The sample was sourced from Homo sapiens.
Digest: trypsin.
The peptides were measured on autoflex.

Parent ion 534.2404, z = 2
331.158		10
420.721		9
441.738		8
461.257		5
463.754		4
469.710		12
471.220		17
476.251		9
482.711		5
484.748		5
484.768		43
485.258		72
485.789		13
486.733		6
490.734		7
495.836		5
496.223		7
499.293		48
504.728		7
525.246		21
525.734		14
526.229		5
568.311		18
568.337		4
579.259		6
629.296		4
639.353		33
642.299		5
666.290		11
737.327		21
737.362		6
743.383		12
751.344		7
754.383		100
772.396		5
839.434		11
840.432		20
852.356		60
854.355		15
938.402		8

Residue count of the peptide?
9 residues.

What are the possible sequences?
SKDAS(ph)PINR (prob. 0.99)

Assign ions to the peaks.
331.158 (b3), 441.738 (y8-H3PO4²⁺), 471.220 (b5-H3PO4), 485.258 (p-H3PO4²⁺), 499.293 (y4), 525.734 (p-NH3²⁺), 568.311 (y5-H3PO4), 639.353 (y6-H3PO4), 666.290 (y5), 737.327 (y6), 754.383 (y7-H3PO4), 852.356 (y7)

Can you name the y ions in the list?
y4, y5, y6 and y7.

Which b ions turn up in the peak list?
b3.

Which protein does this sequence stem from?
Serine/threonine-protein kinase PRP4 homolog (PRP4K, Q13523), residues 427 to 435.

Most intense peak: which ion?
That's y7-H3PO4 at m/z 754.383, in other words the last 7 residues (DASPINR), charge 1+ after loss of phosphoric acid.